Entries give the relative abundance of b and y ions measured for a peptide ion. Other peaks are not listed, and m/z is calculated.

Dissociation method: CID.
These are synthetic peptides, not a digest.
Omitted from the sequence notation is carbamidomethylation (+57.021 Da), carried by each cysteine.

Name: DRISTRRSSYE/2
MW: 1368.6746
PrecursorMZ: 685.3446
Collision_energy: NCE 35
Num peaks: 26
272.135 1 b2
287.153 1 b5²⁺
311.124 1 y2
321.148 1 y5²⁺
365.204 1 b6²⁺
385.219 1 b3
398.156 1 y3
399.199 1 y6²⁺
443.254 6 b7²⁺
472.251 5 b4
486.770 2 b8²⁺
493.239 1 y8²⁺
530.286 5 b9²⁺
549.781 2 y9²⁺
573.299 3 b5
611.818 100 b10²⁺
627.831 89 y10²⁺
641.289 7 y5
729.400 2 b6
797.390 3 y6
885.501 1 b7
898.438 4 y7
972.533 1 b8
1059.565 1 b9
1098.554 2 y9
1222.629 1 b10

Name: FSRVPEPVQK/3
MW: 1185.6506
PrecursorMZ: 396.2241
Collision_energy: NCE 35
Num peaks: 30
138.089 1 y2²⁺
147.113 2 y1
187.624 1 y3²⁺
196.108 1 b3²⁺
235.108 3 b2
236.150 33 y4²⁺
245.642 3 b4²⁺
275.171 1 y2
294.169 14 b5²⁺
300.671 1 y5²⁺
349.198 20 y6²⁺
358.690 100 b6²⁺
374.240 4 y3
391.209 1 b3
398.732 1 y7²⁺
407.216 3 b7²⁺
456.751 2 b8²⁺
471.293 74 y4
476.782 9 y8²⁺
490.277 13 b4
520.298 26 y9²⁺
520.780 32 b9²⁺
587.330 1 b5
600.335 2 y5
697.388 3 y6
716.373 13 b6
796.456 1 y7
813.425 1 b7
912.494 1 b8
952.557 1 y8

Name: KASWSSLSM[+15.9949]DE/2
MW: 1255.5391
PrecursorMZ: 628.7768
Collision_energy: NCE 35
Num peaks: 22
200.139 4 b2
263.087 27 y2
287.171 9 b3
324.161 4 b6²⁺
380.703 1 b7²⁺
410.123 17 y3
424.219 1 b8²⁺
473.251 27 b4
497.155 69 y4
555.250 35 b10²⁺
560.283 25 b5
610.239 72 y5
647.315 14 b6
697.271 20 y6
760.399 100 b7
784.303 30 y7
847.431 25 b8
970.382 10 y8
994.466 52 b9
1057.414 6 y9
1109.493 20 b10
1128.451 2 y10